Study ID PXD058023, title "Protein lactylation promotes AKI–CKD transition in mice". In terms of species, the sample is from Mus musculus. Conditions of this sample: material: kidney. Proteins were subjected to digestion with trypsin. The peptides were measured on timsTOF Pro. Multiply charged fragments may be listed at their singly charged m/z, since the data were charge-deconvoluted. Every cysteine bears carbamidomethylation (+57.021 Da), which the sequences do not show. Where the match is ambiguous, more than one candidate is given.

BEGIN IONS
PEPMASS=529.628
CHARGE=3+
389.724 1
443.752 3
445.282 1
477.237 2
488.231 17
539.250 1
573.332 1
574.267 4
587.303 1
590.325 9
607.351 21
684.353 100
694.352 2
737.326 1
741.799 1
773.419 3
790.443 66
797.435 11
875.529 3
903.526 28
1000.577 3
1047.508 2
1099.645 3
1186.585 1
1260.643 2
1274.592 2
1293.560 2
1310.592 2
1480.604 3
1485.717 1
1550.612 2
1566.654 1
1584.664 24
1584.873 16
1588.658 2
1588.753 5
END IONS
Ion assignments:
  488.231 y4
  587.303 y5 +V
  684.353 y6 +P
  797.435 y7 +I
  477.237 b4
  590.325 b5 +L
  790.443 b6 +K(lac)
  903.526 b7 +I
  1000.577 b8 +P
  1099.645 b9 +V
  773.419 b6-NH3
  443.752 b7-NH3²⁺
  875.529 a7
Leading candidate: KYNALK(lac)IPVPEDK 0.75